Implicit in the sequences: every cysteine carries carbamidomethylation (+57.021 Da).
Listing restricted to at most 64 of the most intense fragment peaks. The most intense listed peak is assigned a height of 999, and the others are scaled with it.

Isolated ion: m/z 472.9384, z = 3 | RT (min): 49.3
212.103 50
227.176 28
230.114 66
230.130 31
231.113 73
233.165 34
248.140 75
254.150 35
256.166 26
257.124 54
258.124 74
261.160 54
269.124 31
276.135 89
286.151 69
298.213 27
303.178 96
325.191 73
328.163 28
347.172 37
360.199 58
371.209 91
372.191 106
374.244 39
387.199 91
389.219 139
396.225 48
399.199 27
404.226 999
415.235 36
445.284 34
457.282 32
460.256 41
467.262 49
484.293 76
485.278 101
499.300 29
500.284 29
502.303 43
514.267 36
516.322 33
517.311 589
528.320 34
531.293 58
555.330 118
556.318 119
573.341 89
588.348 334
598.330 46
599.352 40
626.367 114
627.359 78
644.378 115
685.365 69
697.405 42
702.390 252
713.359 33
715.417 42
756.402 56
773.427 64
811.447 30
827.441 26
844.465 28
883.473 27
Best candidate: QFLLAAANAITQR, secure
Modified residues: none
Monoisotopic mass: 1415.7885 Da
Mass error: +3.4 ppm
Intensity explained: 84%
Cleavages seen: 10 of 12
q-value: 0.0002
Observed mass: 1415.793 Da
Order not fixed by the main ion series: Q1-F2, Q12-R13
Fragment ions: {"303.178": "y2+", "404.226": "y3+", "517.311": "y4+", "588.348": "y5+", "702.390": "y6+", "773.427": "y7+", "844.465": "y8+", "276.135": "b2+", "389.219": "b3+", "502.303": "b4+", "573.341": "b5+", "644.378": "b6+", "715.417": "b7+", "286.151": "y2-NH3+", "387.199": "y3-NH3+", "499.300": "y4-H2O+", "500.284": "y4-NH3+", "685.365": "y6-NH3+", "756.402": "y7-NH3+", "827.441": "y8-NH3+", "258.124": "b2-H2O+", "371.209": "b3-H2O+", "372.191": "b3-NH3+", "484.293": "b4-H2O+", "485.278": "b4-NH3+", "555.330": "b5-H2O+", "556.318": "b5-NH3+", "626.367": "b6-H2O+", "697.405": "b7-H2O+", "811.447": "b8-H2O+", "883.473": "b9-NH3+", "248.140": "a2+", "467.262": "parent-NH3+++", "212.103": "int(TQ-H2O)", "227.176": "int(LL)", "230.114": "int(TQ)", "233.165": "int(FL-CO)", "256.166": "int(LAA)", "257.124": "int(AAN)", "261.160": "int(FL)", "298.213": "int(LLA)", "328.163": "int(AAAN)", "374.244": "int(FLL)", "445.284": "int(FLLA)"}

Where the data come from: Taxon: Galleria mellonella. Saliva diluted in Tris-Cl/NaCl/DTT/glycerol buffer; tryptic peptides separated on Easy-nLC 1000 with PepMap C18 (15 cm), 60 min gradient; Q Exactive HF, data-dependent top-15 HCD, positive mode; Sequest/Proteome Discoverer search. Sample details: material: saliva; time: larva; medium: beeswax. The digesting enzyme was trypsin. Mass spectrometer: Q Exactive HF.